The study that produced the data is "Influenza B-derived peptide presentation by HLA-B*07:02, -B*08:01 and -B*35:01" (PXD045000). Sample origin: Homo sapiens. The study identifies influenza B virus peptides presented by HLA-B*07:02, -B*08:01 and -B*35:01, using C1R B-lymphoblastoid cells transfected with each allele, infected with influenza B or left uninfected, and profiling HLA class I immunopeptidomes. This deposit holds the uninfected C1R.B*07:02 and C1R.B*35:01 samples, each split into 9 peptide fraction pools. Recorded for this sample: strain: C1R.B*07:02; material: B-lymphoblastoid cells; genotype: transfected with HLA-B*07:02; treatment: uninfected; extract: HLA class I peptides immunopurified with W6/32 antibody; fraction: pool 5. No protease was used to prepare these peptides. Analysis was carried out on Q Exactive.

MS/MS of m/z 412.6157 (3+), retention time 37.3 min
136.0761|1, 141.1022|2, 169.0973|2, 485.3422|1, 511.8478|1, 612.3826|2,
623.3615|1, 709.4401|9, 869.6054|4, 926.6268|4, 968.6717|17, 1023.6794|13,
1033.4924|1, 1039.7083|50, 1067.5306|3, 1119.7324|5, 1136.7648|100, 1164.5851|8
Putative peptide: VPAVAKLRRLL (0.90)
Mods: none | Calculated mass: 1234.8238 Da | Matched intensity: 80% | Bond coverage: 4 of 10 | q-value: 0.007 | Protein: Lon protease homolog 2, peroxisomal (LONP2, Q86WA8) | Organism: Homo sapiens | Precursor neutral mass: 1234.825 Da
Fragment ions: 141.1022 -> PA-28 internal; 169.0973 -> PA internal; 511.8478 -> y9-17^2+; 869.6054 -> y7; 968.6717 -> y8; 1039.7083 -> y9; 1119.7324 -> y10-17; 1136.7648 -> y10